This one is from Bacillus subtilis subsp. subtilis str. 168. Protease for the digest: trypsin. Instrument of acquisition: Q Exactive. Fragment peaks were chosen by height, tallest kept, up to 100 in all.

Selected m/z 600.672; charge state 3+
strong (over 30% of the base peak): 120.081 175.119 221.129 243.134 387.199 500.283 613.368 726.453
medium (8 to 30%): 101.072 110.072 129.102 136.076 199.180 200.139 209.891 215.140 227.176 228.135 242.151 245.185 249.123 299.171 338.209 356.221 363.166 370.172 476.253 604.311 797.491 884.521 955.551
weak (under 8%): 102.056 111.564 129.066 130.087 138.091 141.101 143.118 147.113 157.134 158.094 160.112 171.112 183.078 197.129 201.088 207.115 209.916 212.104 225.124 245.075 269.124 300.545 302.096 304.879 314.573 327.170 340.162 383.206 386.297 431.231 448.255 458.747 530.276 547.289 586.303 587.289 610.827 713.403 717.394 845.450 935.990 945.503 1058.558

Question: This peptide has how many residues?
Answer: 17 amino acid residues.

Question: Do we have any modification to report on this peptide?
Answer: Nope.

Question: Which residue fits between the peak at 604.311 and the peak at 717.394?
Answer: Taking the difference yields 113.083, in agreement with leucine or isoleucine (L/I), residue mass 113.084.

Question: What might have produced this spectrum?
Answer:
1. TFNIAGLQASAIIIPDR (prob. 99%)

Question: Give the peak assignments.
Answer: Q immonium 101.072, F immonium 120.081, internal AG 129.066, internal GL-CO 143.118, y1-NH3 158.094, internal GL 171.112, y1 175.119, internal II-CO 199.180, internal NI-CO 200.139, a2 221.129, internal II 227.176, internal NI 228.135, internal LQ 242.151, b2 249.123, internal NIA 299.171, b3 363.166, y3-NH3 370.172, y3 387.199, a4 448.255, b4 476.253, y4 500.283, b5 547.289, b6-H2O 586.303, b6-NH3 587.289, b6 604.311, y5 613.368, b7 717.394, y6 726.453, y7 797.491, b8 845.450, y8 884.521, y9 955.551